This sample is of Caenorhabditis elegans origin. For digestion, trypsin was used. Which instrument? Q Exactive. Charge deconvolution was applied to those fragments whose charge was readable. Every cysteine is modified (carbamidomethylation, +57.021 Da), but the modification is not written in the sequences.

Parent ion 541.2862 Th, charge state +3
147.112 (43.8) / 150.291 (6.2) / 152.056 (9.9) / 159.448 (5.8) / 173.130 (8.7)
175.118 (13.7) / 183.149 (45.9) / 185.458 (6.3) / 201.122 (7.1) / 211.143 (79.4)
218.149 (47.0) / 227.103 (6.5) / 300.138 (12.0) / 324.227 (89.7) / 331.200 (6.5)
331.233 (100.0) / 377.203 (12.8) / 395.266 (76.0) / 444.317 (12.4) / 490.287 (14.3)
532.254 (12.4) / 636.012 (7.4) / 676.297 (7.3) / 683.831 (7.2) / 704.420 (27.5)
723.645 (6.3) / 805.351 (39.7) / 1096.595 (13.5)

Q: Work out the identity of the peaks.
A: 147.112 (y1); 377.203 (y3); 490.287 (y4); 704.420 (y6); 532.254 (b4); 676.297 (b6); 805.351 (b7)

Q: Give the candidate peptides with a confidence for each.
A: RYPDSGELTILTEK
Confidence: 99%

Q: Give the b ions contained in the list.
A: b4, b6 and b7.